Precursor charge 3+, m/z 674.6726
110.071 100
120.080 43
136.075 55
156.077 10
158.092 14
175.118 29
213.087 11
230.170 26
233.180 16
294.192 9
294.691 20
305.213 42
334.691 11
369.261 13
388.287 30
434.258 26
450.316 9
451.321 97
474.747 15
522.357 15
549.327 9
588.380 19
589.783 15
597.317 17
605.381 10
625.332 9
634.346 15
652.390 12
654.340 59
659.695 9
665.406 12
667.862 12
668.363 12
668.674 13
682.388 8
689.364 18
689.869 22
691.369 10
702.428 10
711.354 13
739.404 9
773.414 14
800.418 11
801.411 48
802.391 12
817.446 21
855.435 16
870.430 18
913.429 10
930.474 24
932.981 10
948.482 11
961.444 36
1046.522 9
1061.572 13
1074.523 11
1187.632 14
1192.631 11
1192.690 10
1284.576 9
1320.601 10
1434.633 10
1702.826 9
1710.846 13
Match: (+304.21)-EYGFC(+57.02)IMDNHK(+304.21) (prob. 0.99)
PTMs: a TMTpro tag on the N-terminus, carbamidomethylation on C5 and a TMTpro tag on K11; Formula: C77[13C]14H138N18[15N]4O25S2
Fragment assignments:
110.071 100 immonium H
120.080 43 immonium F
136.075 55 immonium Y
156.077 10 ?
158.092 14 ?
175.118 29 ?
213.087 11 ?
230.170 26 ?
233.180 16 ?
294.192 9 ?
294.691 20 y_2++
305.213 42 whole tag
334.691 11 ?
369.261 13 ?
388.287 30 ?
434.258 26 b_1+
450.316 9 ?
451.321 97 y_1+
474.747 15 y_5++
522.357 15 ?
549.327 9 ?
588.380 19 y_2+
589.783 15 ?
597.317 17 b_2+
605.381 10 ?
625.332 9 ?
634.346 15 ?
652.390 12 ?
654.340 59 b_3+
659.695 9 ?
665.406 12 ?
667.862 12 ?
668.363 12 ?
668.674 13 parent-H2O+++
682.388 8 ?
689.364 18 ?
689.869 22 ?
691.369 10 ?
702.428 10 y_3+
711.354 13 ?
739.404 9 ?
773.414 14 a_4+
800.418 11 y_4-NH3+
801.411 48 b_4+
802.391 12 ?
817.446 21 y_4+
855.435 16 ?
870.430 18 ?
913.429 10 ?
930.474 24 y_5-H2O+
932.981 10 ?
948.482 11 y_5+
961.444 36 b_5+
1046.522 9 a_6+
1061.572 13 y_6+
1074.523 11 b_6+
1187.632 14 ?
1192.631 11 ?
1192.690 10 ?
1284.576 9 ?
1320.601 10 b_8+
1434.633 10 b_9+
1702.826 9 ?
1710.846 13 ?

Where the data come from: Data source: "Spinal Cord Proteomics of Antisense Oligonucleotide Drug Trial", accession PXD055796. Organism: Homo sapiens. Recorded for this sample: run type: fraction series; material: spinal cord tissue; extract: high-pH reversed-phase peptide fraction; fraction: 87. Enzyme: trypsin. Instrument and fragmentation method: Orbitrap Astral, HCD.